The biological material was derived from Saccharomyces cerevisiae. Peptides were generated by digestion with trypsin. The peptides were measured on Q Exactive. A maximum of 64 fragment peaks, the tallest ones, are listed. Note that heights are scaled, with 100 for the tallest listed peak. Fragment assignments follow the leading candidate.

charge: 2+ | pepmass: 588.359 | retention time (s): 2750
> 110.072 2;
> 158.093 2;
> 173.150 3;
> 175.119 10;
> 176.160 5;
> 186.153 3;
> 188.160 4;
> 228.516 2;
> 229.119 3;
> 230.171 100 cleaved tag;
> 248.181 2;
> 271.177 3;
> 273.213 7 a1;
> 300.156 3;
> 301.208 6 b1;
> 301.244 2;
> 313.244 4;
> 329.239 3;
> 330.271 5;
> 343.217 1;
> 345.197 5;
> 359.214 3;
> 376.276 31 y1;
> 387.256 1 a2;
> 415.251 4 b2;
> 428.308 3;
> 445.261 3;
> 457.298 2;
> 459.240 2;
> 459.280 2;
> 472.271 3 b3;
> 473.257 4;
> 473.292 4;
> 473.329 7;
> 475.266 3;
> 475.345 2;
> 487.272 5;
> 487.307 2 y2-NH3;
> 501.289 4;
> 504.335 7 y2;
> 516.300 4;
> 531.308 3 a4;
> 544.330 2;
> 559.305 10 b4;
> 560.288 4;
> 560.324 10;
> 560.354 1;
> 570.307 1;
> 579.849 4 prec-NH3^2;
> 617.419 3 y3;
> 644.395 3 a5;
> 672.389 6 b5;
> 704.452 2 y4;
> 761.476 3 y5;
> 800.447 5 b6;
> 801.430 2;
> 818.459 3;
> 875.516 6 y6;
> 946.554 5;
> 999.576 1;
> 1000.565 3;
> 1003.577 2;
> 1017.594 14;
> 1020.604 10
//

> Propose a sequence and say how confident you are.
{"(+229.16)-ANGSIQK(+229.16)": 0.99}

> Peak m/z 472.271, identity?
The identity of the m/z 472.271 peak is b3: the first 3 residues (ANG), charge 1+.

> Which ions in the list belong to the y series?
y1, y2, y3, y4, y5 and y6.

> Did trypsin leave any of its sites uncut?
Zero missed sites.

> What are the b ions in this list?
b1, b2, b3, b4, b5 and b6.